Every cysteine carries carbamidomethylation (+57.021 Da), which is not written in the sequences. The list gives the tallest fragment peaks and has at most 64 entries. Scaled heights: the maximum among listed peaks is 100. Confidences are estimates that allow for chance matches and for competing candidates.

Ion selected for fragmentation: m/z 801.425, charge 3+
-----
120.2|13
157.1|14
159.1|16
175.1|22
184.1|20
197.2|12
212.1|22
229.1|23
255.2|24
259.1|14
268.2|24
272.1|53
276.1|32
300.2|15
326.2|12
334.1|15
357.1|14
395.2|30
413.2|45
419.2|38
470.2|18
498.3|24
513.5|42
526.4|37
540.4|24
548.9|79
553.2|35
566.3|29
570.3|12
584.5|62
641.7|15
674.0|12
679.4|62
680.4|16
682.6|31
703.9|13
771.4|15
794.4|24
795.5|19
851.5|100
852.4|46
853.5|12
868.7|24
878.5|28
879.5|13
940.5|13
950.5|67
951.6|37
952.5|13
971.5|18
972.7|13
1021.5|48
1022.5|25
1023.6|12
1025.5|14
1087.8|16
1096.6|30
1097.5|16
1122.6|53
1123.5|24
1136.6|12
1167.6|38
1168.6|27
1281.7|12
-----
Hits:
  NNPARPLDFAALTAVGDIFFPR [99%]
PTMs: none; Monoisotopic mass: 2401.2543 Da; Bond coverage: 17 of 21; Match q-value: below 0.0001
Fragment matches:
-----
120.2|13 imm. F
157.1|14 y1-H2O
159.1|16 ?
175.1|22 y1
184.1|20 ?
197.2|12 ?
212.1|22 b2-NH3
229.1|23 b2
255.2|24 y2-NH3
259.1|14 ?
268.2|24 ?
272.1|53 y2
276.1|32 ?
300.2|15 ?
326.2|12 b3
334.1|15 ?
357.1|14 ?
395.2|30 ?
413.2|45 ?
419.2|38 y3
470.2|18 ?
498.3|24 ?
513.5|42 b9²⁺
526.4|37 ?
540.4|24 ?
548.9|79 b10²⁺
553.2|35 b5
566.3|29 y4
570.3|12 ?
584.5|62 b11²⁺
641.7|15 ?
674.0|12 ?
679.4|62 y5
680.4|16 y5 M+1
682.6|31 b13-H2O²⁺
703.9|13 ?
771.4|15 ?
794.4|24 y6
795.5|19 ?
851.5|100 y7
852.4|46 y7 M+1
853.5|12 ?
868.7|24 ?
878.5|28 b8
879.5|13 b8 M+1
940.5|13 ?
950.5|67 y8
951.6|37 y8 M+1
952.5|13 ?
971.5|18 ?
972.7|13 ?
1021.5|48 y9
1022.5|25 y9 M+1
1023.6|12 ?
1025.5|14 b9
1087.8|16 y20²⁺
1096.6|30 b10
1097.5|16 b10 M+1
1122.6|53 y10
1123.5|24 y10 M+1
1136.6|12 ?
1167.6|38 b11
1168.6|27 b11 M+1
1281.7|12 ?
-----

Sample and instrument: The material is from Mycolicibacterium smegmatis. Conditions of this sample: material: whole cells; medium: Middlebrook 7H9; time: mid-exponential phase (OD600 0.8); genotype: nagA deletion mutant. enzyme=trypsin. The data come from Orbitrap Fusion. Fragment m/z values are accurate only to about 0.5.